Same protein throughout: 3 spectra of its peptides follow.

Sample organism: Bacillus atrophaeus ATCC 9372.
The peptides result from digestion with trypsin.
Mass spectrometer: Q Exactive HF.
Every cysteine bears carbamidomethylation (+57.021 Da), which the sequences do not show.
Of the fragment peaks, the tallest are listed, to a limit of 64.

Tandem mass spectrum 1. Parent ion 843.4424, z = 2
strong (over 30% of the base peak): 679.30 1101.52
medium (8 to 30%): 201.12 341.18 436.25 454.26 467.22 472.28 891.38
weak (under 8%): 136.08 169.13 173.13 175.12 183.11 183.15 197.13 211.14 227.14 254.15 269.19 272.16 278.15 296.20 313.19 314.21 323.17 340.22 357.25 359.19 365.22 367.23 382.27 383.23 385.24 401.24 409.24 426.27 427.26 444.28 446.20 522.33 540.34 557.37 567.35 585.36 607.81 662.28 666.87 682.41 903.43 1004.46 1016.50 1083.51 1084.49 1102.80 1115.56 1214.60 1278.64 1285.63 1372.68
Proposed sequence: SLLSAIPLPDPDYER
Chance of being right: 0.99
Marked peaks:
ion	m/z
y9	1101.52
y5	679.30
b5-H2O	454.26
b5	472.28
b2	201.12
y3	467.22
y7	891.38
b3	314.21
y10	1214.60
LSA-H2O internal	254.15
b6-H2O	567.35
a2	173.13
b4-H2O	383.23
b6	585.36
a5	444.28
y1	175.12
LSA internal	272.16
b3-H2O	296.20
y12	1372.68
LLSA internal	385.24
IP internal	211.14
b4	401.24
y9-NH3	1084.49
IP-CO internal	183.15
a6	557.37
immonium Y	136.08
y8	1004.46
y5-NH3	662.28
b2-H2O	183.11
y7²⁺	446.20
y10²⁺	607.81
y9-H2O	1083.51
b7	682.41

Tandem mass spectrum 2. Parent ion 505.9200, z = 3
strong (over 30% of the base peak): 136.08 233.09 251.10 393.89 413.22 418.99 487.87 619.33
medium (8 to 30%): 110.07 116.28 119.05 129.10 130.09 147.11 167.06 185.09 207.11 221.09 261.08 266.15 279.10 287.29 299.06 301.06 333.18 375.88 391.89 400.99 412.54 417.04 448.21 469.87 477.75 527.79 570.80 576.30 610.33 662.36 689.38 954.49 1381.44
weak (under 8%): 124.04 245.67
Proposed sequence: YDPSVHQLKDGEK
Chance of being right: 0.99
Marked peaks:
ion	m/z
immonium Y	136.08
y11²⁺	619.33
a2	251.10
y11³⁺	413.22
y8²⁺	477.75
b2	279.10
y10²⁺	570.80
y1-H2O	129.10
y1	147.11
y3	333.18
y8	954.49
y5	576.30
y11-H2O²⁺	610.33
y6	689.38
PSVHQL internal	662.36
y4	448.21
immonium H	110.07
y1-NH3	130.09
PS internal	185.09

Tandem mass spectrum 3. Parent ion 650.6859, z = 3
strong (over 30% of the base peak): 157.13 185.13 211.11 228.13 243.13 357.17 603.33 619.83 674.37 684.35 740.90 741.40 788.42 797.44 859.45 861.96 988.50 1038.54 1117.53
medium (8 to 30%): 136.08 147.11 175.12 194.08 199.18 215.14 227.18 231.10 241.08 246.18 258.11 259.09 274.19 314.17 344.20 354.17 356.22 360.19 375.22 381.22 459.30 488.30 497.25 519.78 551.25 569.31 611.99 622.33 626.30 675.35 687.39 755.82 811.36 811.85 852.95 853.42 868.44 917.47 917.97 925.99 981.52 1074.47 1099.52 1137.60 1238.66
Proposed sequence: VQELLETVGLNKEHANR
Chance of being right: 0.99
Marked peaks:
ion	m/z
y15²⁺	861.96
y9	1038.54
b2	228.13
y14-H2O²⁺	788.42
y12²⁺	684.35
y13²⁺ isotope	741.40
y14²⁺	797.44
y13²⁺	740.90
y11²⁺	619.83
EL internal	243.13
b3	357.17
b2-NH3	211.11
y7	868.44
y1	175.12
y16-NH3²⁺ isotope	917.97
y10²⁺	569.31
y15-H2O²⁺	852.95
y10	1137.60
EL-CO internal	215.14
y5	626.30
y4	497.25
y16-NH3²⁺	917.47
y12-H2O²⁺	675.35
y9²⁺	519.78
y11	1238.66
y16²⁺	925.99
ELL internal	356.22
LL-CO internal	199.18
ET internal	231.10
y3	360.19
LL internal	227.18
QE internal	258.11
y8	981.52

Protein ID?
Oligopeptide ABC transporter ATP-binding protein (BATR1942_03370, A0ABN3Z9S8).

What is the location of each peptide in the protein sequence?
VQELLETVGLNKEHANR (130-146), SLLSAIPLPDPDYER (249-263), YDPSVHQLKDGEK (270-282).

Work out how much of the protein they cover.
45/305 residues (15%).